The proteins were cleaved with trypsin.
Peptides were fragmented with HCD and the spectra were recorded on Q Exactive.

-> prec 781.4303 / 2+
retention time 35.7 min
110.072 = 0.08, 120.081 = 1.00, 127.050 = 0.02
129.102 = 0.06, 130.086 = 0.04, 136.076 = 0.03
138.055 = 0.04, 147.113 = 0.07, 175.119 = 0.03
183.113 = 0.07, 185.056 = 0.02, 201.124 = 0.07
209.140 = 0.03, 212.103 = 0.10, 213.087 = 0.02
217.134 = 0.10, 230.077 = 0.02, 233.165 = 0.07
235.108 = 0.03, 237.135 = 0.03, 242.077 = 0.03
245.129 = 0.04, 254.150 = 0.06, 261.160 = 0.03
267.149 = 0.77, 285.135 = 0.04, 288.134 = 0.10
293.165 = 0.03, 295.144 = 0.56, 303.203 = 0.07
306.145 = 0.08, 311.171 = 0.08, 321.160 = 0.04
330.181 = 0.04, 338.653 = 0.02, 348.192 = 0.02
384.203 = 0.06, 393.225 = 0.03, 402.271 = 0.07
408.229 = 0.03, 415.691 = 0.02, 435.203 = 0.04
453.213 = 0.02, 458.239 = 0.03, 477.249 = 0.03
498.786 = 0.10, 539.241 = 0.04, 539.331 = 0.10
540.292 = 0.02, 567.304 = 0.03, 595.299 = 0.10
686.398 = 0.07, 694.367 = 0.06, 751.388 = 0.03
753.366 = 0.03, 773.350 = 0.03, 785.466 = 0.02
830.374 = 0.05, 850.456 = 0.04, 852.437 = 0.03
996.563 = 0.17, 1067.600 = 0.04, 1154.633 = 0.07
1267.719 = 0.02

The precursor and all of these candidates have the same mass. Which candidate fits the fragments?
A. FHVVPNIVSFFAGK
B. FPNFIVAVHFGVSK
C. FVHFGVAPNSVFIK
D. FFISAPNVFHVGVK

D fits best.

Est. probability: 99%
Assigned peaks: H immonium (110.072), F immonium (120.081), y1-H2O (129.102), y1-NH3 (130.086), y1 (147.113), IS-H2O internal (183.113), IS internal (201.124), HV-CO internal (209.140), PN internal (212.103), FI-CO internal (233.165), HV internal (237.135), FI internal (261.160), a2 (267.149), FH internal (285.135), b2 (295.144), y3 (303.203), PNV internal (311.171), FIS-H2O internal (330.181), FIS internal (348.192), VFH internal (384.203), HVGV internal (393.225), y4 (402.271), b3 (408.229), PNVF internal (458.239), b4-H2O (477.249), y9^2 (498.786), y5 (539.331), PNVFH internal (595.299), y6 (686.398), PNVFHV internal (694.367), y7 (785.466), y9 (996.563), y10 (1067.600), y11 (1154.633), y12 (1267.719)